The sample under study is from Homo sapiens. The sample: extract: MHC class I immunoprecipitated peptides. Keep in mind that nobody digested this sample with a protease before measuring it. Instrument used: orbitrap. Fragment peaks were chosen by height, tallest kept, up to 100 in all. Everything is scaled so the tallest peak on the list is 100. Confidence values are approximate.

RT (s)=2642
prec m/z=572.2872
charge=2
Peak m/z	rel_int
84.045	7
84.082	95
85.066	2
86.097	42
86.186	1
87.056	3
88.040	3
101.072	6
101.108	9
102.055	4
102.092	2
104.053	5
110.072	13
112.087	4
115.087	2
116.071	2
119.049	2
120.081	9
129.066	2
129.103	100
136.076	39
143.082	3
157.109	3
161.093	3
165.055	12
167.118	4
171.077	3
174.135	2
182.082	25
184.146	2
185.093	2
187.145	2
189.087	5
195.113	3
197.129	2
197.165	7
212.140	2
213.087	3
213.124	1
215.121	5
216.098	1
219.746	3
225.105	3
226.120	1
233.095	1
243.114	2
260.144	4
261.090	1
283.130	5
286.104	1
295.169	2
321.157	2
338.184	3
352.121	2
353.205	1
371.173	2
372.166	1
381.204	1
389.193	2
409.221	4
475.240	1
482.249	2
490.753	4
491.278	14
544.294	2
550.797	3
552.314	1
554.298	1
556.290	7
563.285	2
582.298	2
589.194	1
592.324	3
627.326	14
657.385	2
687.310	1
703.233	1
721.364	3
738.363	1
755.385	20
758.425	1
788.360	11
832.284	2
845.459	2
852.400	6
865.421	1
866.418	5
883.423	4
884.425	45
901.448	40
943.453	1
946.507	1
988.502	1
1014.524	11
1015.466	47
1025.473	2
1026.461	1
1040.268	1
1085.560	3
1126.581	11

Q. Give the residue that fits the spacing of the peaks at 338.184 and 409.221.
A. Observed 71.037, residue mass 71.037, matched to alanine (A).

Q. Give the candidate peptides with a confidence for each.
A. KMEQAFARY
Conf.: very strong

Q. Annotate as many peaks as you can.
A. 84.082 [Imm-K-NH3], 1015.466 [y8], 884.425 [y7], 136.076 [Imm-Y], 182.082 [y1], 755.385 [y6], 627.326 [y5], 101.108 [a1], 120.081 [Imm-F], 556.290 [y4], 84.045 [Imm-E-H2O], 101.072 [Imm-Q], 866.418 [y7-H2O], 104.053 [Imm-M], 102.055 [Imm-E], 260.144 [b2], 409.221 [y3], 112.087 [Imm-R-NH3], 338.184 [y2], 321.157 [y2-NH3], 371.173 [b3-H2O], 563.285 [parent-H2O++], 738.363 [y6-NH3]

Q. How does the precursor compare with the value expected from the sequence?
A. From the calculated m/z, 572.2844, an error of +4.9 ppm follows.

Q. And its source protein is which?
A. Interferon regulatory factor 9 (IRF9, Q00978), residues 369 to 377.

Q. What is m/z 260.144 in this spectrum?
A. m/z 260.144 is due to b2, that is, the first 2 residues (KM), charge 1+.